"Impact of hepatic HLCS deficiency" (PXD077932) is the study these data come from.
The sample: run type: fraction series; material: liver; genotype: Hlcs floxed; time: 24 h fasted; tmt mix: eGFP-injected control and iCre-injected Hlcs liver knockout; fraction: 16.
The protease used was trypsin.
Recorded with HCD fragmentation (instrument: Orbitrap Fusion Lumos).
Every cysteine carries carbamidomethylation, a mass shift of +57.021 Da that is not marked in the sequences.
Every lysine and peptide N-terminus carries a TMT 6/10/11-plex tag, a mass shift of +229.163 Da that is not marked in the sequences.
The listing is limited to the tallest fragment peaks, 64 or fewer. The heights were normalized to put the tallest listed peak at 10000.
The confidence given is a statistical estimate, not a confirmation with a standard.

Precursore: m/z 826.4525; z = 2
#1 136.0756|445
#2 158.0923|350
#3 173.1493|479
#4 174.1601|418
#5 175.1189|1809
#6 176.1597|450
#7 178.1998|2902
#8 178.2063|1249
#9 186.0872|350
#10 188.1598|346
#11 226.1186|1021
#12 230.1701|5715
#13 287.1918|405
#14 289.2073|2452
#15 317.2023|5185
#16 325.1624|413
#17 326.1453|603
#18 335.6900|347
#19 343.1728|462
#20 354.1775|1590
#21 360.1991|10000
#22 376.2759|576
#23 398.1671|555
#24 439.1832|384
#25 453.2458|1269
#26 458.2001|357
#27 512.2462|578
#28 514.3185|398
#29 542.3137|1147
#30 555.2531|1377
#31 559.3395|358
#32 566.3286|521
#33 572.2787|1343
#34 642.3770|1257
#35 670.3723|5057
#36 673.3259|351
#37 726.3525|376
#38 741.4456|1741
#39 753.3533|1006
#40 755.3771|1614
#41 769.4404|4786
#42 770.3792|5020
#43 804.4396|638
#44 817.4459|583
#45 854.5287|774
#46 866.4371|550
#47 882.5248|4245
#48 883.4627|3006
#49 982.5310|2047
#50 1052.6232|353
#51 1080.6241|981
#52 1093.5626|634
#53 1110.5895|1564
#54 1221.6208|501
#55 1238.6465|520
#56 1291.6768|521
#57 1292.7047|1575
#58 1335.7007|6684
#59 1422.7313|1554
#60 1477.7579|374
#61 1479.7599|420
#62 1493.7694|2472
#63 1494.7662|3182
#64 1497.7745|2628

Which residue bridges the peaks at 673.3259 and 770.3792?
Subtraction gives 97.0533, which matches the residue mass of proline (P) (97.0528).

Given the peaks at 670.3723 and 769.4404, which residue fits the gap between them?
For a gap of 99.0681, the match is valine (V), with residue mass 99.0684.

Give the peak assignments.
175.12: y1, 360.20: y3, 572.28: y5, 673.33: y6, 770.38: y7, 883.46: y8, 982.53: y9, 1110.59: y10, 1238.65: y11, 1335.70: y12, 317.20: b1, 542.31: b3, 670.37: b4, 769.44: b5, 882.52: b6, 1080.62: b8, 1292.70: b10, 158.09: y1-NH3, 343.17: y3-NH3, 458.20: y4-NH3, 555.25: y5-NH3, 753.35: y7-NH3, 866.44: y8-NH3, 1093.56: y10-NH3, 1221.62: y11-NH3, 289.21: a1, 514.32: a3, 642.38: a4, 741.45: a5, 854.53: a6, 1052.62: a8, 817.45: p-H2O²⁺, 186.09: GQ internal, 226.12: PQ internal, 354.18: PQQ internal, 398.17: PDGQ internal, 453.25: PQQV internal, 566.33: PQQVL internal, 230.17: cleaved tag

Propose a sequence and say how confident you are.
1) SPQQVLPTPDGQR (confidence 99%)

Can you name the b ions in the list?
b1, b3, b4, b5, b6, b8 and b10.

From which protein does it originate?
NADPH:adrenodoxin oxidoreductase, mitochondrial (Fdxr, Q61578), residues 313 to 325.

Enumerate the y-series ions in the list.
y1, y3, y5, y6, y7, y8, y9, y10, y11 and y12.